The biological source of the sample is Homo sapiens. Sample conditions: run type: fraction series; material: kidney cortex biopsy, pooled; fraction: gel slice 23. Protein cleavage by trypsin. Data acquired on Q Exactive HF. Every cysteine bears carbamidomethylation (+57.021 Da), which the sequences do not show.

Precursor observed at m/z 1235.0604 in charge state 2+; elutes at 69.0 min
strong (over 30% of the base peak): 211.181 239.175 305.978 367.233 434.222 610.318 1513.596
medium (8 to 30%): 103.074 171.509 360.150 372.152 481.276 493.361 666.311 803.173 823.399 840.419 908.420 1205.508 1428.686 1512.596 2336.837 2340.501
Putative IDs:
1. [+26.0157]-VIQNEFTVGEECELETMTGEK | 0.40
2. none of these | 0.60
Neutral mass: 2468.106 Da
Marked peaks: 434.222: y4; 666.311: y6; 239.175: b2; 367.233: b3; 481.276: b4; 610.318: b5; 840.419: b7-H2O; 211.181: a2; 372.152: internal-QNE